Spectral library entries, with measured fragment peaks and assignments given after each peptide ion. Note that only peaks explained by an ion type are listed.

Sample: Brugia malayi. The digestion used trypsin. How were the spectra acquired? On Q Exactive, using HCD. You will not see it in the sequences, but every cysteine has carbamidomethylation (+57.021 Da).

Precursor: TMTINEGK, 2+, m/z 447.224
102.055 132 imm E
104.053 213 imm M
129.102 906 y1-H2O
130.086 439 y1-NH3
147.112 465 y1
204.133 554 y2
205.100 999 a2
233.094 207 b2
315.165 387 y3-H2O
329.180 116 internal TIN
333.175 283 y3
430.193 118 y4-NH3
560.301 206 y5
661.348 917 y6
Reliability: near certain, 99%

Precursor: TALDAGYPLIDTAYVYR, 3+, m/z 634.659
101.071 123 internal AG-CO
129.065 99 internal AG
136.075 999 imm Y
145.097 315 a2
158.092 121 y1-NH3
173.092 275 b2
175.118 280 y1
183.149 340 internal PL-CO
185.128 108 internal AL
201.123 101 internal LD-CO
211.143 220 internal PL
229.118 130 internal LD
235.143 132 internal YV-CO
263.138 97 internal YV
321.154 108 y2-NH3
338.180 101 y2
437.249 107 y3
439.254 140 internal PLID
600.311 352 y4
605.824 110 y10++
671.347 155 y5
692.320 184 b7
772.395 334 y6
887.422 429 y7
1000.503 145 y8
Reliability: near certain, 99%

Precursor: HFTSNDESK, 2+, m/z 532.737
102.056 52 imm E
110.072 999 imm H
120.081 97 imm F
129.102 237 y1-H2O
130.086 134 y1-NH3
147.113 120 y1
189.087 37 internal TS
202.082 36 internal SN
216.134 33 y2-H2O
230.077 27 internal ND
234.145 167 y2
249.123 35 internal FT
257.140 289 a2
285.135 373 b2
317.110 36 internal SND
345.176 99 y3-H2O
363.187 37 y3
523.731 48 precursor-H2O++
702.287 54 b6
780.338 180 y7
831.325 33 b7
927.407 108 y8
Reliability: near certain, 99%

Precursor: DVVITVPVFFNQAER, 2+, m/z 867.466
101.071 50 imm Q
102.055 50 imm E
120.081 210 imm F
169.133 225 internal VP-CO
173.128 44 internal TV-CO
175.119 107 y1
185.165 103 internal VI-CO
187.108 430 a2
197.128 251 internal VP
201.123 82 internal TV
213.160 46 internal VI
215.103 544 b2
215.138 68 internal IT
296.197 218 internal VPV
314.171 360 b3
344.197 63 internal PVF
427.254 55 b4
510.291 187 b5-H2O
528.301 63 b5
609.360 138 b6-H2O
911.434 74 y7
1107.558 999 y9
1206.627 67 y10
1307.677 105 y11
Reliability: near certain, 99%

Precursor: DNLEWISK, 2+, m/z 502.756
102.055 147 imm E
129.102 579 y1-H2O
130.086 321 y1-NH3
147.113 425 y1
159.092 682 imm W
183.113 134 internal IS-H2O
201.123 136 internal IS
202.082 171 a2
212.067 277 b2-H2O
213.050 264 b2-NH3
215.139 111 internal LE-CO
216.134 207 y2-H2O
230.077 819 b2
234.145 999 y2
243.134 150 internal LE
288.134 124 internal EW-CO
298.119 148 internal EW-H2O
316.129 123 internal EW
347.229 273 y3
387.205 127 internal WIS
429.213 122 internal LEW
533.308 524 y4
644.339 120 y5-H2O
662.350 419 y5
775.434 367 y6
Reliability: near certain, 99%

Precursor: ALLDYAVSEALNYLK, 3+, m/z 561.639
102.055 167 imm E
129.102 146 y1-H2O
130.086 179 y1-NH3
136.075 999 imm Y
147.112 221 y1
157.133 882 a2
185.128 413 b2
189.086 223 internal SE-CO
199.071 120 internal SE-H2O
207.112 155 internal YA-CO
217.081 333 internal SE
228.134 251 internal LN
229.118 112 internal LD
235.107 212 internal YA
250.118 190 internal NY-CO
251.102 390 internal DY-CO
260.196 160 y2
270.107 88 internal SEA-H2O
278.113 115 internal NY
279.097 305 internal DY
288.118 197 internal SEA
299.170 176 internal ALN
350.133 269 internal DYA
391.196 141 internal LNY
392.179 78 internal LDY
413.238 87 b4
423.260 130 y3
463.216 98 internal LDYA
537.301 218 y4
647.337 187 b6
650.385 266 y5
721.422 443 y6
850.465 172 y7
937.497 532 y8
Reliability: near certain, 99%